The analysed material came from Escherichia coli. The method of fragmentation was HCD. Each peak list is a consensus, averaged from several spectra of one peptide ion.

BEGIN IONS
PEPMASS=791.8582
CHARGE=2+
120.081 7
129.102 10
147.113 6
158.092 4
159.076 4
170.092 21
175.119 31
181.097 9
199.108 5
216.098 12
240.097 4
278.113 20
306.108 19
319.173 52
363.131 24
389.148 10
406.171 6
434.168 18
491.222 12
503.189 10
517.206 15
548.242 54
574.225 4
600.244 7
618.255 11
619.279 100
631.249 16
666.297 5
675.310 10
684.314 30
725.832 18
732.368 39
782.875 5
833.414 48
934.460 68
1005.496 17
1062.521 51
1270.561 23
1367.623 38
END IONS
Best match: GGTPY(no2)GATTIAGGDGSR (almost certain, 99%)
Mods: nitration on Y5; Molecular formula: C63H99N21O27; Monoisotopic mass: 1581.7019 Da; Matched intensity: 87%; Cleavages seen: 12 of 16; Species: Escherichia coli
Identified fragments:
mz,ion
175.119,y1
319.173,y3
491.222,y5
548.242,y6
619.279,y7
732.368,y8
833.414,y9
934.460,y10
1005.496,y11
1062.521,y12
1270.561,y13
1367.623,y14
684.314,y14^2
216.098,b3
158.092,y1-NH3
675.310,y14-H2O^2
725.832,y15-H2O^2
503.189,b5-H2O
631.249,b7-H2O
159.076,int. GT
181.097,int. TP-H2O
199.108,int. TP
278.113,int. PY(no2)-CO
306.108,int. PY(no2)
363.131,int. PY(no2)G
434.168,int. PY(no2)GA